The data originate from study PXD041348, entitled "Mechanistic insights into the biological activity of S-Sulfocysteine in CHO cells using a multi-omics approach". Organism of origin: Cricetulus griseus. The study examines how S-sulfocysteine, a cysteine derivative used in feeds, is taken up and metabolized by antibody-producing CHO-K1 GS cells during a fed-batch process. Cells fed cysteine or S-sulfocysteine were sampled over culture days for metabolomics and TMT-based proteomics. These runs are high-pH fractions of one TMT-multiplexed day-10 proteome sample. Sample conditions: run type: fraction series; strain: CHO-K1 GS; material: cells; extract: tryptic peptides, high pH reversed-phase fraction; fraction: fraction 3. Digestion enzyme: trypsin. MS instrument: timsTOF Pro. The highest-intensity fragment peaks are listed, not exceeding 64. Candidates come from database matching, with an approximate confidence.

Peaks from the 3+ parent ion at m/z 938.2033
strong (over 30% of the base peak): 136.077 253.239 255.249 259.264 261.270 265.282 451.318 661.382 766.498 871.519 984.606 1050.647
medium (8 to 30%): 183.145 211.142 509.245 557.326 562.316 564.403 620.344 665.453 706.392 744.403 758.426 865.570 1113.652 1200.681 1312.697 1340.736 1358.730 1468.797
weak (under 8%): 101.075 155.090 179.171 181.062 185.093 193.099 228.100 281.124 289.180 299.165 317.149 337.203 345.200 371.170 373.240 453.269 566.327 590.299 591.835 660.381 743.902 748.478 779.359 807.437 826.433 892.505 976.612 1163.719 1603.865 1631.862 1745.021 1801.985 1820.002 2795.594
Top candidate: (tmtpro)-AADVPLIESGTAGYLGQVTTIK(tmtpro)
ID confidence: 0.99
Runners-up: none in contention
Modifications: a TMTpro tag on the N-terminus and a TMTpro tag on K22
Chemical formula: C114[13C]14H212N26[15N]4O39
Calculated monoisotopic mass: 2811.5879 Da
Bonds covered: 16 of 21
Measured neutral mass: 2811.588 Da
Cleavage: one end was not made by the enzyme
Order not shown by the fragments: A1-D3, G10-T11, A12-Y14
Marked peaks:
b4	661.38
b6	871.52
y4	766.50
b7	984.61
imm Y	136.08
y1	451.32
y7	1050.65
b11-H2O	1340.74
b3	562.32
y3	665.45
y2	564.40
b5	758.43
b11	1358.73
y5	865.57
b8	1113.65
b13-H2O	1468.80
internal PL	211.14
b9	1200.68
internal PLIE	453.27
b16-H2O	1801.99
b14-H2O	1631.86
y8	1163.72
b16	1820.00
y4-H2O	748.48
y6-NH3	976.61